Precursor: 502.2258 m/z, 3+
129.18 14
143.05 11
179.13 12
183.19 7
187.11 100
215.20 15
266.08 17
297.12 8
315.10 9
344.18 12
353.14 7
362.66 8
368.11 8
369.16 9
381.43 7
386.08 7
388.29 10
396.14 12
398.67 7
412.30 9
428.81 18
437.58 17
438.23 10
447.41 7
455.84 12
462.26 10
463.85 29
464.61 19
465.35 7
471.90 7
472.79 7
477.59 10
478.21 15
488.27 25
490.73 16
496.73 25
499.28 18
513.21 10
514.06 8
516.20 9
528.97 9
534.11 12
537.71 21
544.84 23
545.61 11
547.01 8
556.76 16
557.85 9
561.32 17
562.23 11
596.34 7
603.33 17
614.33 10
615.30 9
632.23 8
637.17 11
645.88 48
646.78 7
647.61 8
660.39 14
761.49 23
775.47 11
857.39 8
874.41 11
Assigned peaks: y1 +C[Carbamidomethyl] at 179.13 | y2 +S at 266.08 | y9^2 at 544.84 | y11^2 +SD at 645.88 | b2 +TI at 215.20 | b9^2 at 516.20 | b7-H2O^2 at 398.67 | a2 at 187.11
Candidate peptides:
  TISDIRQC[Carbamidomethyl]GHASC[Carbamidomethyl] (prob. 98%)
Modified residues: carbamidomethylation on C8 and carbamidomethylation on C13
Precursor error: -0.2 ppm
Matched intensity: 26%
Bonds covered: 5 of 12
Observed mass: 1503.656 Da

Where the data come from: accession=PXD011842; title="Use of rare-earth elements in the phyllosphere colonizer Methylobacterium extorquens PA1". The sample was taken from Methylorubrum extorquens PA1. Sample conditions: strain: PA1; material: bacterial cells. For digestion, trypsin was used. Instrument and fragmentation method: Orbitrap Fusion, HCD. Low-resolution MS/MS; allow 0.5 m/z on fragment masses.